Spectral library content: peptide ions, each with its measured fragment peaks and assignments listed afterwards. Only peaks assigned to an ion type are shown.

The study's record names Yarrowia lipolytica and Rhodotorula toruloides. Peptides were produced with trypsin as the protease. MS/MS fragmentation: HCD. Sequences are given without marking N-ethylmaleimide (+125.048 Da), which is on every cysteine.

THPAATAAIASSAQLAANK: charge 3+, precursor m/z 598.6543
110.071 (13) [immonium H] 129.101 (15) [y1-H2O+] 239.113 (24) [b2+] 361.185 (27) [b8++] 403.229 (19) [y4+]
417.728 (25) [b9++] 579.287 (23) [b6+] 627.344 (15) [y6-NH3+] 644.372 (12) [y6+] 650.322 (17) [b7+]
715.409 (24) [y7+] 721.363 (100) [b8+] 802.443 (25) [y8+] 834.442 (17) [b9+] 889.472 (40) [y9+]
960.509 (30) [y10+]
Conf.: 99%

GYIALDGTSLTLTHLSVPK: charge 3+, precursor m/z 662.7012
129.101 (3) [y1-H2O+] 136.075 (13) [immonium Y] 147.112 (4) [y1+] 157.132 (14) [internal IA-CO] 185.127 (15) [internal IA]
193.096 (58) [a2+] 201.121 (3) [internal SL] 221.091 (35) [b2+] 226.154 (8) [y2-H2O+] 244.164 (67) [y2+]
334.175 (43) [b3+] 343.232 (6) [y3+] 377.218 (6) [a4+] 405.212 (25) [b4+] 430.266 (6) [y4+]
490.301 (4) [a5+] 498.293 (3) [y9++] 518.298 (5) [b5+] 543.349 (5) [y5+] 589.341 (5) [y17+++]
598.356 (8) [y11++] 648.879 (4) [y12++] 668.384 (3) [y13-H2O++] 677.389 (32) [y13++] 680.409 (7) [y6+]
725.898 (8) [y14-H2O++] 734.903 (61) [y14++] 781.455 (16) [y7+] 782.442 (11) [y15-H2O++] 791.444 (78) [y15++]
817.958 (13) [y16-H2O++] 826.963 (100) [y16++] 874.497 (4) [y17-H2O++] 883.504 (27) [y17++] 894.539 (12) [y8+]
995.585 (30) [y9+] 1108.663 (11) [y10+] 1195.700 (19) [y11+] 1296.753 (4) [y12+] 1353.773 (4) [y13+]
1468.803 (5) [y14+]
Conf.: 99%